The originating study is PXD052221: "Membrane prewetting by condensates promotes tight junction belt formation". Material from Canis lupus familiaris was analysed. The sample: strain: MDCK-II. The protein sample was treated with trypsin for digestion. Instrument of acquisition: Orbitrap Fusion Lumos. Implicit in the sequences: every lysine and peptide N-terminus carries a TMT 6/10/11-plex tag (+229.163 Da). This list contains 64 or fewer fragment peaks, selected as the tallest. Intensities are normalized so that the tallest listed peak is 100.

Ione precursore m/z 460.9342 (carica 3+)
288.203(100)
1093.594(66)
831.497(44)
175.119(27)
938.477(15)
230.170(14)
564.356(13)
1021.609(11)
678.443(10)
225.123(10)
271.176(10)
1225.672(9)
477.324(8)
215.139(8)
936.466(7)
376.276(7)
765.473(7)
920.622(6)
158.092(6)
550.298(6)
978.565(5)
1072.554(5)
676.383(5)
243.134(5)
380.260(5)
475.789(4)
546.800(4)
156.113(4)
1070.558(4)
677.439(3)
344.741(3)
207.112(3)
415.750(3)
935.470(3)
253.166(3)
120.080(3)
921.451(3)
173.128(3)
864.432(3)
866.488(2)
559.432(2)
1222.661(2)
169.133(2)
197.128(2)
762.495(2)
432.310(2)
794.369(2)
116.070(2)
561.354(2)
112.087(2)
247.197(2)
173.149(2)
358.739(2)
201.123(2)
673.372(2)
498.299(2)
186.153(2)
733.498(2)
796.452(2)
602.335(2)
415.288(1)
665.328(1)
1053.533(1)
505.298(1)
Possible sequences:
1. KEDFDLR 99%
Modifications: only the fixed ones
Molecular formula: C56[13C]8H103N13[15N]2O18
Measured neutral mass: 1379.781 Da
Residues whose order the peaks leave open: none
Fragment assignments:
112.09  R-17 immonium
120.08  F immonium
158.09  y1-17
175.12  y1
230.17  intact tag
271.18  y2-17
288.20  y2
358.74  b2^2+
550.30  y4
559.43  a1
665.33  y5
794.37  y6
831.50  b3
978.57  b4
1093.59  b5